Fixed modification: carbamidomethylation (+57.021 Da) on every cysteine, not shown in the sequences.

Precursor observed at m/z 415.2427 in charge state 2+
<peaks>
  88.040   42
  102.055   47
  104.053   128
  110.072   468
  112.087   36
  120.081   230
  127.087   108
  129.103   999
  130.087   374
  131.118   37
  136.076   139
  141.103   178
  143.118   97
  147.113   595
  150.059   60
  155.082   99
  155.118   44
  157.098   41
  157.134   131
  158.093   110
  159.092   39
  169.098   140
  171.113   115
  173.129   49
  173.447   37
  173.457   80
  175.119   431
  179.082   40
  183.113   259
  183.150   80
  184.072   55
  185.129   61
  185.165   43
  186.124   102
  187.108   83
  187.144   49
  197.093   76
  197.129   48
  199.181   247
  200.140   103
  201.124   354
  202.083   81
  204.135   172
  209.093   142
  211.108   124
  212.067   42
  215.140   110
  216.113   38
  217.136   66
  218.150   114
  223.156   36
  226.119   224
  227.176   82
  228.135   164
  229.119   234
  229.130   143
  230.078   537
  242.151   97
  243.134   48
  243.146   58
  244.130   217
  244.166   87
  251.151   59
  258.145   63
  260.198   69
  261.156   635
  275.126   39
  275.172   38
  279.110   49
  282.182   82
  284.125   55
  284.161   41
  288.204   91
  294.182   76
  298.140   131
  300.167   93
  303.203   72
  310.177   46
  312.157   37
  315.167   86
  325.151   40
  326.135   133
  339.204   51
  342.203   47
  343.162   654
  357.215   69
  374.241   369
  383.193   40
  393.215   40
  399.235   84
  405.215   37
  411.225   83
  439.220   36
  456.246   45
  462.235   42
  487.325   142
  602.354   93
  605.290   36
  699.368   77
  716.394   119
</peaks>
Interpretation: INDILNK [70%]; else INDIINK [25%]
Mass alone cannot separate the I and L versions.
Precursor neutral mass: 828.471 Da
Annotated peaks under the best match:
147.113	y1
261.156	y2
374.241	y3
487.325	y4
244.166	y4++
602.354	y5
716.394	y6
228.135	b2
343.162	b3
456.246	b4
129.103	y1-H2O
130.087	y1-NH3
243.146	y2-H2O
244.130	y2-NH3
357.215	y3-NH3
699.368	y6-NH3
211.108	b2-NH3
325.151	b3-H2O
326.135	b3-NH3
439.220	b4-NH3
200.140	a2
315.167	a3
342.203	DIL internal
88.040	D immonium

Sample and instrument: The sample was taken from Fusobacterium nucleatum subsp. nucleatum ATCC 23726. Digestion: trypsin. Fragmentation by HCD; spectra measured on Orbitrap Fusion.